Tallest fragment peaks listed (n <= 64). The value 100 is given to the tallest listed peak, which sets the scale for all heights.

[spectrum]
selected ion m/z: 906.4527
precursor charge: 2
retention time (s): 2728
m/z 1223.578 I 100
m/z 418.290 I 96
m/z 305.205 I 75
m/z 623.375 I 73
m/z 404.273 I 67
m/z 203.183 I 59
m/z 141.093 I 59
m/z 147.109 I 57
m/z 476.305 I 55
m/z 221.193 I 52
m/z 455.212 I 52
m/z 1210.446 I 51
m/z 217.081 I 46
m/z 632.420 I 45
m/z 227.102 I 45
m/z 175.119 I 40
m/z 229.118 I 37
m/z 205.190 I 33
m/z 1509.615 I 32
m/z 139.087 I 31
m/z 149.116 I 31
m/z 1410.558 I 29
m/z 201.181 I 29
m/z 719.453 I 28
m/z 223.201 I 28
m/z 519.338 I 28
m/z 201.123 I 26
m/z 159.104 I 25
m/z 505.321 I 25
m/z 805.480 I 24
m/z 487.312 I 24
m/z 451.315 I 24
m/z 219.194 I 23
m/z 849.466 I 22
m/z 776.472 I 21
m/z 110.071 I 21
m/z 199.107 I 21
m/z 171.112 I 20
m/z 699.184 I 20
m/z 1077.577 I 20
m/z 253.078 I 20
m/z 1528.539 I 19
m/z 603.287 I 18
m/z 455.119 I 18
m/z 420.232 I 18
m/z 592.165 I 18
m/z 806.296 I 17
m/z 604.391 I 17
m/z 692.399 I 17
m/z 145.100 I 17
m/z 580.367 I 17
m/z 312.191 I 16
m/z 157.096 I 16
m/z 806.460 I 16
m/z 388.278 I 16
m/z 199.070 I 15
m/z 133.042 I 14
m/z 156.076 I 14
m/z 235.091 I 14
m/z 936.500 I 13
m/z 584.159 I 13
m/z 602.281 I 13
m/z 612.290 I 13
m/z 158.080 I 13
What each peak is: y2 +ES 235.091; b1 +[iTRAQ8plex]-L 418.290; b2 +T 519.338; b3 +L 632.420; b4 +S 719.453; b5 +G 776.472; b6 +C[Carbamidomethyl] 936.500; b9 +DGD 1223.578; y2-H2O 217.081; imm. C(cam) 133.042
Suggested sequence: [iTRAQ8plex]-LTLSGC[Carbamidomethyl]DGDLAAVES
Confidence: 99%
Alternatives: none close
Theoretical neutral mass: 1810.8925 Da | Matched intensity: 21% | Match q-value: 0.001 | From protein: Putative RB13-6 antigen (C7M84_005988, A0A423TG70) | Residues: 429-443 | Neutral mass: 1810.891 Da

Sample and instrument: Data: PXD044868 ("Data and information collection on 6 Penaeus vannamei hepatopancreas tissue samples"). organism=Penaeus vannamei. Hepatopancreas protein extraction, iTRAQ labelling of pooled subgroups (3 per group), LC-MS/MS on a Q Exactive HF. Recorded for this sample: material: hepatopancreas; treatment: white spot syndrome virus infection; time: 12 h post infection. Cleaved with trypsin. Instrument used: Q Exactive HF.